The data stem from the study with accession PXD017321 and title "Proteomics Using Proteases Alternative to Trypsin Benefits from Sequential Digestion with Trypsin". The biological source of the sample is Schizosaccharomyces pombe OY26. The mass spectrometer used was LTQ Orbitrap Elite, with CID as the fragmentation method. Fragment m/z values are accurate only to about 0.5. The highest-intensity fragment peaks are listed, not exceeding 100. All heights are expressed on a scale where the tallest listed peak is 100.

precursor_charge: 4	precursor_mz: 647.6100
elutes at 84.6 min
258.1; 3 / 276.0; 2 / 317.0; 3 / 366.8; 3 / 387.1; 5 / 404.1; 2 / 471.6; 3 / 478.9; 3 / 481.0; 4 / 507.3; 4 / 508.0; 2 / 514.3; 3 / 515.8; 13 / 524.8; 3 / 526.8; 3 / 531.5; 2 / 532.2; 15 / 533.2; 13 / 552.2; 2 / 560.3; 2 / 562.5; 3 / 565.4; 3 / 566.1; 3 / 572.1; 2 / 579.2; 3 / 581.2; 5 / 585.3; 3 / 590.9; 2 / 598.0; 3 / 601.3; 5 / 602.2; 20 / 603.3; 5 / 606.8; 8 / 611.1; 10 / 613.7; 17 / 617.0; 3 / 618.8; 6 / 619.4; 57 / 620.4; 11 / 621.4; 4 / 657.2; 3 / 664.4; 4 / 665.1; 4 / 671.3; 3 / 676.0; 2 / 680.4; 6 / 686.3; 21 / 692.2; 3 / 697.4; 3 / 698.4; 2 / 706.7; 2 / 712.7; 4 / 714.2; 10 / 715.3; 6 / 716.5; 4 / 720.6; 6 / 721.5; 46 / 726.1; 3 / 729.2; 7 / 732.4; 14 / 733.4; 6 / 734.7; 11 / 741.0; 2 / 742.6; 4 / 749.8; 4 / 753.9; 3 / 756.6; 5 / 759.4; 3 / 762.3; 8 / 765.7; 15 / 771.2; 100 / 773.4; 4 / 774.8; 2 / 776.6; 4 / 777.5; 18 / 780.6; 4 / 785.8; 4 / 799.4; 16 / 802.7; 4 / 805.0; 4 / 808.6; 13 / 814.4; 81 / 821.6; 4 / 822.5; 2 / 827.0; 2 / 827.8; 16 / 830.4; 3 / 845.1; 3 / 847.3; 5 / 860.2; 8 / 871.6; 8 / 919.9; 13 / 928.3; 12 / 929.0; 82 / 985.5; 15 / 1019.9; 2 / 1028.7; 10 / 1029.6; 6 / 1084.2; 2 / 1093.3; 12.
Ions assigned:
- 404.1: y3+
- 532.2: y4+
- 619.4: y5+
- 732.4: y6+
- 799.4: b15++
- 827.8: b16++
- 929.0: b18++
- 985.5: b19++
- 1028.7: b20++
- 686.3: b20+++
- 814.4: b23+++
- 602.2: y5-NH3+
- 919.9: b18-H2O++ or b18-NH3++
- 603.3: y5-NH3+ iso1
- 620.4: y5+ iso1
- 733.4: y6+ iso1
Proposed peptide: TLQNLRKVVAIGFVGGSDLSKQQE
Probability: 99%
Formula: C113H191N33O36
Theoretical neutral mass: 2586.4129 Da
Share of listed intensity explained: 41%
Backbone bonds with an ion: 7 of 23
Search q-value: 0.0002
Source protein: Phosphomannomutase (pmm1, Q9UTJ2)
Protein positions: 38-61
Organism: Schizosaccharomyces pombe
Residues whose order the peaks leave open: T1-G15, S17-D18